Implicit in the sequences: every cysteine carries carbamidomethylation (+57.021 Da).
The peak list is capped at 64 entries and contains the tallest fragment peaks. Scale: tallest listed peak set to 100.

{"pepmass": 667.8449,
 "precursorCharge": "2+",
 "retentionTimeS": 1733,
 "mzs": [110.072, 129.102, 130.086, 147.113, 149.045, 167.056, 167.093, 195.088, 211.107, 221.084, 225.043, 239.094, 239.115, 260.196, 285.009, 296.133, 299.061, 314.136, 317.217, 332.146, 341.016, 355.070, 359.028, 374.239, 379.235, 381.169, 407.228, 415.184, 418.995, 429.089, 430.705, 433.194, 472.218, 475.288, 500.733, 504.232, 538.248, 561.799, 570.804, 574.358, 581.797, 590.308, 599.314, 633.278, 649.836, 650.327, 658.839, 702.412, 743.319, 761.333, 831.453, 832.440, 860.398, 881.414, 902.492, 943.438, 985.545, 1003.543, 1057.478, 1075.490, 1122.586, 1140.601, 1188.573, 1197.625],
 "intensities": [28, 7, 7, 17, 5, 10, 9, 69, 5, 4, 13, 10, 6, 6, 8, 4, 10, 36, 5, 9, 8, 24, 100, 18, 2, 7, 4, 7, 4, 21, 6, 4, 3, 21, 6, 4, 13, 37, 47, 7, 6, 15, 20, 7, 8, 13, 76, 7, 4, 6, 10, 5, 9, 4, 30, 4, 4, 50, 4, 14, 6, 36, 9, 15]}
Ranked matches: {"HGHTAEQVTGGIK": 0.99}
Calculated monoisotopic mass: 1333.6739 Da
Residues whose order the peaks leave open: none
Peak identities: 147.113 (y1); 260.196 (y2); 317.217 (y3); 374.239 (y4); 475.288 (y5); 574.358 (y6); 702.412 (y7); 831.453 (y8); 902.492 (y9); 1003.543 (y10); 1140.601 (y11); 570.804 (y11++); 1197.625 (y12); 599.314 (y12++); 195.088 (b2); 332.146 (b3); 433.194 (b4); 504.232 (b5); 633.278 (b6); 761.333 (b7); 381.169 (b7++); 860.398 (b8); 430.705 (b8++); 1075.490 (b11); 538.248 (b11++); 1188.573 (b12); 129.102 (y1-H2O); 130.086 (y1-NH3); 407.228 (y8-H2O++); 1122.586 (y11-H2O); 561.799 (y11-H2O++); 590.308 (y12-H2O++); 314.136 (b3-H2O); 415.184 (b4-H2O); 743.319 (b7-H2O); 943.438 (b9-H2O); 472.218 (b9-H2O++); 500.733 (b10-H2O++); 1057.478 (b11-H2O); 167.093 (a2); 658.839 (precursor-H2O++); 239.115 (internal HT); 296.133 (internal GHT); 110.072 (imm H)

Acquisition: Organism of origin: Homo sapiens. Method used for fragmentation: HCD.